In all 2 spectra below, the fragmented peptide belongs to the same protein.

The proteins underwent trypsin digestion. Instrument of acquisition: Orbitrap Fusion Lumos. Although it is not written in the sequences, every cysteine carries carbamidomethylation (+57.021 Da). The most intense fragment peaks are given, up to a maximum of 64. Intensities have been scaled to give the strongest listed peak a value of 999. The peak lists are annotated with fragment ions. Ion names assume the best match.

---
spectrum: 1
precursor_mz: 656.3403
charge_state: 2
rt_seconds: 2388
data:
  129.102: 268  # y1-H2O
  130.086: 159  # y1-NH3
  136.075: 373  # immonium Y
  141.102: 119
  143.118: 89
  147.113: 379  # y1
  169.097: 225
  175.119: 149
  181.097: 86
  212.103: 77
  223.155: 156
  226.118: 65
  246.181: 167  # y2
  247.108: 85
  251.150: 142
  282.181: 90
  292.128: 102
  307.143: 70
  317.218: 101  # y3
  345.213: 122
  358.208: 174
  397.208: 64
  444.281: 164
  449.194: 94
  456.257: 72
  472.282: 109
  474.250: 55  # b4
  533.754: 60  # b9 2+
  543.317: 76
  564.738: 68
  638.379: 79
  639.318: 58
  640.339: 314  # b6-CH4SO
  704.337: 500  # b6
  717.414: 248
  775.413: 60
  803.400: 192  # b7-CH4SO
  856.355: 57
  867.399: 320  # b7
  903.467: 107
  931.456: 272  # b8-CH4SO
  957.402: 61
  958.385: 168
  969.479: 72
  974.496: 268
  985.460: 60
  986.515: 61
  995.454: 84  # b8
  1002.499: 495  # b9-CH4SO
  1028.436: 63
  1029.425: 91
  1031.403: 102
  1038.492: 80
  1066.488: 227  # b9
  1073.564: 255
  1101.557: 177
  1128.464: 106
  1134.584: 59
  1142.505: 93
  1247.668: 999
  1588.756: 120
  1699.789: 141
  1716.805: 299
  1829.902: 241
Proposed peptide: RM(ox)GLTEYQAVK
Chance of being right: 99%

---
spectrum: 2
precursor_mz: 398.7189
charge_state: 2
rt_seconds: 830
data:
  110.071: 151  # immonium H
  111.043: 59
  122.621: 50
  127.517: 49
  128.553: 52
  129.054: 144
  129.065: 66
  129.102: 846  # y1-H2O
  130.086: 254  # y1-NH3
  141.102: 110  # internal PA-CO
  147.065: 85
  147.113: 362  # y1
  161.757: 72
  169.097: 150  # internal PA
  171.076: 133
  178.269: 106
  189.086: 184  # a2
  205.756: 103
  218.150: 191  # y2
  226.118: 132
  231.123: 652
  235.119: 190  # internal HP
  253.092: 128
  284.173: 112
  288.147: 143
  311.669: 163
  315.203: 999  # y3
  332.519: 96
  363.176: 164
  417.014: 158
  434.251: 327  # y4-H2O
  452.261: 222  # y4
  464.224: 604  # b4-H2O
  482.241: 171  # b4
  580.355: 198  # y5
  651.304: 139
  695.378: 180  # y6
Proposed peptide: TDKHPAK
Chance of being right: 99%

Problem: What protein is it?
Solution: arginine kinase (g.35283, A0A1B6EIN3, Cuerna arida).

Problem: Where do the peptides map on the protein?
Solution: TDKHPAK (162-168), RMGLTEYQAVK (396-406).

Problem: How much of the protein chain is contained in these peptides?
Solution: 4% of the protein: 18 of 422 residues.